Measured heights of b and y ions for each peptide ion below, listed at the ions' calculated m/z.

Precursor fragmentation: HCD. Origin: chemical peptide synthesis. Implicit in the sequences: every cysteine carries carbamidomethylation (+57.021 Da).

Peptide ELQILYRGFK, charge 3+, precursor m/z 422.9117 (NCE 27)
(147.1128,0.13) y(1)|(243.1339,0.04) b(2)
(254.1555,0.04) y(4)^2|(294.1812,0.01) y(2)
(335.6872,0.29) y(5)^2|(351.2027,0.04) y(3)
(392.2292,1.00) y(6)^2|(448.7713,0.70) y(7)^2
(507.3038,0.04) y(4)|(512.8005,0.22) y(8)^2
(569.3426,0.04) y(9)^2|(670.3671,0.27) y(5)
(783.4512,0.26) y(6)|(896.5353,0.04) y(7)

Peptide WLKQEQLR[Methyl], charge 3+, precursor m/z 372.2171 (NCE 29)
(189.1346,0.33) y(1)|(280.1635,0.06) y(4)^2
(300.1707,0.01) b(2)|(302.2187,0.39) y(2)
(344.1928,0.02) y(5)^2|(408.2403,0.43) y(6)^2
(428.2656,0.05) b(3)|(430.2773,0.30) y(3)
(464.7823,0.24) y(7)^2|(559.3198,0.45) y(4)
(687.3784,1.00) y(5)|(815.4734,0.05) y(6)

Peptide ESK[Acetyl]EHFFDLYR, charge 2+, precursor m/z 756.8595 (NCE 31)
(175.1190,0.28) y(1)|(217.0819,0.01) b(2)
(338.1823,0.14) y(2)|(387.1874,0.19) b(3)
(451.2664,0.71) y(3)|(499.2481,0.45) y(7)^2
(516.2300,0.06) b(4)|(563.7695,0.07) y(8)^2
(566.2933,0.24) y(4)|(648.8222,0.39) y(9)^2
(653.2889,0.20) b(5)|(692.3383,0.44) y(10)^2
(713.3617,0.66) y(5)|(800.3574,0.14) b(6)
(860.4301,1.00) y(6)|(947.4258,0.05) b(7)
(997.4890,0.85) y(7)|(1062.4528,0.18) b(8)
(1126.5316,0.44) y(8)|(1175.5367,0.07) b(9)
(1296.6372,0.06) y(9)|(1338.6001,0.03) b(10)

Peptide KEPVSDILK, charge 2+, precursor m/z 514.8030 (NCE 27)
(147.1128,0.08) y(1)|(258.1448,0.12) b(2)
(260.1969,0.04) y(2)|(373.2809,0.06) y(3)
(386.2342,0.22) y(7)^2|(488.3079,0.01) y(4)
(575.3399,0.06) y(5)|(656.3250,0.04) b(6)
(674.4083,0.03) y(6)|(769.4091,0.04) b(7)
(771.4611,1.00) y(7)|(882.4931,0.08) b(8)
(900.5037,0.16) y(8)

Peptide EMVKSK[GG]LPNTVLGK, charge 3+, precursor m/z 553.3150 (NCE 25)
(147.1128,0.04) y(1)|(204.1343,0.06) y(2)
(261.0904,0.06) b(2)|(317.2183,0.06) y(3)
(364.7187,0.53) y(7)^2|(416.2867,0.04) y(4)
(421.2607,0.04) y(8)^2|(465.7575,0.03) b(7)^2
(517.3344,0.09) y(5)|(575.2858,0.01) b(5)
(585.8457,0.05) y(10)^2|(631.3774,0.09) y(6)
(649.8932,0.15) y(11)^2|(699.4274,0.34) y(12)^2
(728.4301,1.00) y(7)|(756.4161,0.01) b(13)^2
(764.9476,0.05) y(13)^2|(817.4236,0.02) b(6)
(841.5142,0.06) y(8)|(930.5077,0.09) b(7)
(1170.6841,0.01) y(10)

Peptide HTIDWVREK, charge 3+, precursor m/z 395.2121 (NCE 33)
(147.1128,0.18) y(1)|(239.1139,0.77) b(2)
(266.1661,0.06) y(4)^2|(276.1554,0.07) y(2)
(352.1979,0.14) b(3)|(359.2057,0.17) y(5)^2
(416.7192,0.06) y(6)^2|(432.2565,0.74) y(3)
(454.7405,0.06) b(7)^2|(467.2249,0.66) b(4)
(473.2613,0.03) y(7)^2|(519.2618,0.14) b(8)^2
(531.3250,1.00) y(4)|(653.3042,0.09) b(5)
(717.4042,0.60) y(5)|(832.4312,0.92) y(6)
(945.5153,0.03) y(7)

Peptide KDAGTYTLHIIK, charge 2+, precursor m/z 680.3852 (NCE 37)
(147.1128,0.94) y(1)|(244.1292,0.41) b(2)
(260.1969,0.67) y(2)|(315.1663,0.15) b(3)
(373.2809,0.24) y(3)|(473.2354,0.09) b(5)
(494.2484,0.93) b(9)^2|(510.3398,0.33) y(4)
(550.7904,0.09) b(10)^2|(623.4239,0.13) y(5)
(636.2988,0.13) b(6)|(724.4716,0.13) y(6)
(737.3464,0.15) b(7)|(850.4305,1.00) b(8)
(887.5349,0.11) y(7)|(987.4894,0.48) b(9)
(1045.6040,0.15) y(9)|(1100.5735,0.13) b(10)
(1116.6411,0.17) y(10)|(1231.6681,0.20) y(11)

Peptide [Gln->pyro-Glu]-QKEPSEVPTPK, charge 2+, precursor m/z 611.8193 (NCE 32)
(147.1128,0.05) y(1)|(240.1343,0.48) b(2)
(244.1656,0.57) y(2)|(345.2133,0.05) y(3)
(369.1768,0.69) b(3)|(427.7346,0.30) y(8)^2
(442.2660,0.46) y(4)|(466.2296,0.05) b(4)
(541.3344,0.20) y(5)|(553.2617,0.03) b(5)
(670.3770,0.08) y(6)|(682.3043,0.07) b(6)
(757.4091,0.17) y(7)|(781.3727,0.14) b(7)
(854.4618,1.00) y(8)|(878.4254,0.01) b(8)
(979.4731,0.08) b(9)|(983.5044,0.12) y(9)